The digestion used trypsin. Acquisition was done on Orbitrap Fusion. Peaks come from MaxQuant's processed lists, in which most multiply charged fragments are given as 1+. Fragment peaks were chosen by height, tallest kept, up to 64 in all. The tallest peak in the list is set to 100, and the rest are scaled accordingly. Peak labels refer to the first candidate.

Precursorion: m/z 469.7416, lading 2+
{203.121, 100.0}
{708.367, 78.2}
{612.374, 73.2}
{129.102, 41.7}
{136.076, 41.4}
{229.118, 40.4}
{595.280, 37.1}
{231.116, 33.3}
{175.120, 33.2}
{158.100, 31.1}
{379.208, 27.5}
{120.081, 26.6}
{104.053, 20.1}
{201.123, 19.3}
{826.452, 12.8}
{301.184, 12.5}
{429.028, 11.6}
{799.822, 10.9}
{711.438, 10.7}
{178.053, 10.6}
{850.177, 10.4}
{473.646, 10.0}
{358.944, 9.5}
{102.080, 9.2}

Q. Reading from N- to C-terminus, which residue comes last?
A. Arginine, symbol R.

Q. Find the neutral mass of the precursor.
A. It comes to 937.469 Da, via (m/z − 1.00728) × 2.

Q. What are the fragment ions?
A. 175.120 [y1 +R], 379.208 [y3 +GF], 595.280 [y5 +TD], 708.367 [y6 +L], 231.116 [b2 +MV], 203.121 [a2], 104.053 [immonium M], 120.081 [immonium F]

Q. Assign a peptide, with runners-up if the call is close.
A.
1. MVLTDGFR (confidence 98%)

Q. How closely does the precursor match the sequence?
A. Calculated m/z 469.7418 implies an error of -0.5 ppm.

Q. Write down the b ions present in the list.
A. b2.